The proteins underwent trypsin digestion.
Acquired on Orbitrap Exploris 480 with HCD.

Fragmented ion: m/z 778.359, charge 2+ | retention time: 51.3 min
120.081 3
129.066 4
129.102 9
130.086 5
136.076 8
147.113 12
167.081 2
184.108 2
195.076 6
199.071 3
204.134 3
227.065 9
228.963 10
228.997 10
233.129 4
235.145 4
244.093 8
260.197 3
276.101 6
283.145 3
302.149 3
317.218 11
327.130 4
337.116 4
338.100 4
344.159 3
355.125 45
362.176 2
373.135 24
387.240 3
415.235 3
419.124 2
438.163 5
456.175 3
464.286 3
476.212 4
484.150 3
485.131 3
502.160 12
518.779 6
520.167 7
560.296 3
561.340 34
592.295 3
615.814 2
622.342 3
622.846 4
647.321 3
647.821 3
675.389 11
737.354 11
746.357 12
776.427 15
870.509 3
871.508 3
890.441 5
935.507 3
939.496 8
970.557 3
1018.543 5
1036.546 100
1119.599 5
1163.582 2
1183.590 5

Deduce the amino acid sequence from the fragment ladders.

With m/z 778.359 and charge 2+, the precursor has a neutral mass of 1554.703 Da.

Take water plus a proton (19.018) as the start and read the y series from the C-terminus:
y1 147.113: +128.095 = K
y2 260.197: +113.084 = L/I
y3 317.218: +57.021 = G
y4 464.286: +147.068 = F
y5 561.340: +97.054 = P
y6 675.389: +114.049 = N
y7 776.427: +101.038 = T
y8 939.496: +163.069 = Y
y9 1036.546: +97.050 = P
y10 1183.590: +147.044 = M(+15.99)
From the last y ion to the whole peptide (MH+): 372.12 = a gap, not read here

b series, read from the N-terminus, beginning at a proton (1.007):
b(n) 373.135: +372.128 = a gap, not read here
b(n) 520.167: +147.032 = M(+15.99)

Putting the steps together: [372.128 Da]M(+15.99)PYTNPFGLK. This is not a full sequence. L = Leu or Ile.

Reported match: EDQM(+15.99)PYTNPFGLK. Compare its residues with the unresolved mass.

372.128: EDQ, 372.128 by calculation
The peptide's calculated mass is 1554.702 Da.

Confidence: 0.99
Peak identities:
* 147.113 = y1
* 260.197 = y2
* 317.218 = y3
* 464.286 = y4
* 561.340 = y5
* 675.389 = y6
* 776.427 = y7
* 939.496 = y8
* 1036.546 = y9
* 518.779 = y9++
* 1183.590 = y10
* 592.295 = y10++
* 373.135 = b3
* 520.167 = b4
* 129.102 = y1-H2O
* 130.086 = y1-NH3
* 1018.543 = y9-H2O
* 560.296 = y10-CH4SO++
* 647.321 = y11-H2O++
* 227.065 = b2-H2O
* 355.125 = b3-H2O
* 456.175 = b4-CH4SO
* 502.160 = b4-H2O
* 746.357 = precursor-CH4SO++
* 244.093 = int(DQ)
* 276.101 = int(QM(+15.99))
* 302.149 = int(PFG)
* 415.235 = int(PFGL)
* 476.212 = int(PYTN)
* 120.081 = Imm-F
* 136.076 = Imm-Y
* 647.821 = y11-H2O++ iso1